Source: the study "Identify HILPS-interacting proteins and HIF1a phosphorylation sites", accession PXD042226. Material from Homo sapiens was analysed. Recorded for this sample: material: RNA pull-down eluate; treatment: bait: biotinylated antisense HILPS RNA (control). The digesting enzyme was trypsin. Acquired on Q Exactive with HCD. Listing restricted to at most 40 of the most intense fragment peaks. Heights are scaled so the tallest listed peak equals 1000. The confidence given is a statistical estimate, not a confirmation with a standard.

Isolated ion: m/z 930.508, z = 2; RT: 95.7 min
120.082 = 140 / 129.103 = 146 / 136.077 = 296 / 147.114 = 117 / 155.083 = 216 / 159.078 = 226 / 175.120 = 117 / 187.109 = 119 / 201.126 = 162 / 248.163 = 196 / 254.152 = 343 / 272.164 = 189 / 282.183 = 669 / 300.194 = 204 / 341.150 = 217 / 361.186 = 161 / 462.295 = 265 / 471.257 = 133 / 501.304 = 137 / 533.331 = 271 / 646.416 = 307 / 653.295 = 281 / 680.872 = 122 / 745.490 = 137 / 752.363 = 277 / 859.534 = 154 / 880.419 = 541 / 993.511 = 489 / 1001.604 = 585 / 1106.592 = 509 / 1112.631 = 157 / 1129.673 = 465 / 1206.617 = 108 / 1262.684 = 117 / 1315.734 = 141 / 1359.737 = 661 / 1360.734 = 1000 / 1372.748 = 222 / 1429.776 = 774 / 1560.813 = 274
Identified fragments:
147.114 y1 +K
248.163 y2 +T
462.295 y4 +TI
533.331 y5 +A
646.416 y6 +L
745.490 y7 +V
859.534 y8 +N
1001.604 y10 +AA
501.304 y10^2
1129.673 y11 +Q
1315.734 y12 +E[Carbamidomethyl]
1372.748 y13 +G
1429.776 y14 +G
1560.813 y15 +M
201.126 b2 +IS
300.194 b3 +V
129.103 y1-18
1112.631 y11-17
282.183 b3-18
187.109 int. SV
Putative peptide: ISVMGGE[Carbamidomethyl]QAANVLATITK
Assignment confidence: 0.90
Modifications: carbamidomethylation on E7
Calculated mass: 1858.9822 Da
Residues whose order the peaks leave open: I1-S2, T15-I16